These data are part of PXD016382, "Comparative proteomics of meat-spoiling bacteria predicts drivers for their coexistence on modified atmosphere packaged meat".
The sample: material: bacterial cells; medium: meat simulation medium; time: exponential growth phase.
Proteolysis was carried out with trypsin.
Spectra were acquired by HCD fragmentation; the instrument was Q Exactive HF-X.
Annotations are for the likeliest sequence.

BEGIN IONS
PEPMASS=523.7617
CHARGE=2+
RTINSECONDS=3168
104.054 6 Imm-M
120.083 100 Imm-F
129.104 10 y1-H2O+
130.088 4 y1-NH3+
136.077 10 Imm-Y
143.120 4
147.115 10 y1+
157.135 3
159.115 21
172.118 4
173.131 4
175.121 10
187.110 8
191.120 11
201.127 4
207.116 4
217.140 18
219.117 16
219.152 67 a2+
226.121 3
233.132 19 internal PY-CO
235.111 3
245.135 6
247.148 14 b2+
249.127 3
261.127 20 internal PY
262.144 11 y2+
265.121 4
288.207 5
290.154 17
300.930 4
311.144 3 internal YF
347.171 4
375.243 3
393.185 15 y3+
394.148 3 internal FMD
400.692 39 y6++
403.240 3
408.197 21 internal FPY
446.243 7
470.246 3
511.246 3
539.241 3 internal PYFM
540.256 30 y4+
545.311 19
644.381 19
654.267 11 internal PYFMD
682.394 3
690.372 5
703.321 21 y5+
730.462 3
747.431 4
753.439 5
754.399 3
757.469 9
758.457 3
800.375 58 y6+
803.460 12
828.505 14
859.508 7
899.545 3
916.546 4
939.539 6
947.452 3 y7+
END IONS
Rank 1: VFPYFMDK (confidence 99%)
PTMs: none
Calculated monoisotopic mass: 1045.4943 Da
Matched intensity: 62%
Cleavages seen: 7 of 7
Protein's organism: Carnobacterium maltaromaticum
Residues whose order the peaks leave open: none
Likely co-fragmented peptide: FAALVVVGDR, charge 2, m/z 523.81; its peaks: y1+ 175.121, b2+ 219.117, b3+ 290.154, y3+ 347.171, b4+ 403.240, y4+ 446.243, y5+ 545.311, y6+ 644.381, b8+ 757.469, y8+ 828.505, y9+ 899.545